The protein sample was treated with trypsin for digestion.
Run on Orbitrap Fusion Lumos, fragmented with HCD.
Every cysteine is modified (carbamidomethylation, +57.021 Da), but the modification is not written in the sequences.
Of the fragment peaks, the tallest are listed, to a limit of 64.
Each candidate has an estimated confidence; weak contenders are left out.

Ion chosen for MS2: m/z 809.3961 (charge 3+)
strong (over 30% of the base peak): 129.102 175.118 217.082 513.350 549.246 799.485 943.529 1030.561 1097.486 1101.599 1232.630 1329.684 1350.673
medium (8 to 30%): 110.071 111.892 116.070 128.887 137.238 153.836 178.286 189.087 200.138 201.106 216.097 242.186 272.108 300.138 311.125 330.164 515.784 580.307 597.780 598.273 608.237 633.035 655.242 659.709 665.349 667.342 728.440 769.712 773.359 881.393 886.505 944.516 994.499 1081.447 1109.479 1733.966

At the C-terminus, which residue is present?
Arginine, i.e. R.

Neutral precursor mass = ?
Using (m/z − 1.00728) × 3, the mass is 2425.166 Da.

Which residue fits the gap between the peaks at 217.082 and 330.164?
Gap: 113.082 | Match: leucine or isoleucine (L/I) | Residue mass: 113.084

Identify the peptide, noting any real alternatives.
SEILHSSNNDPMASGSASQPLKR
Certainty: near certain, 99%
Other contenders: none in contention

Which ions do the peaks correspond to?
1097.486	b(10)
1030.561	y(10)
1101.599	y(11)
943.529	y(9)
513.350	y(4)
217.082	b(2)
175.118	y(1)
1232.630	y(12)
1329.684	y(13)
799.485	y(7)
549.246	b(10) 2+
242.186	int. LK
330.164	b(3)
886.505	y(8)
665.349	y(13) 2+
728.440	y(6)
580.307	b(5)
110.071	H immonium
300.138	int. PMA
189.087	a(2)
200.138	y(3)-NH3 2+
667.342	b(6)
216.097	int. SQ
515.784	y(10) 2+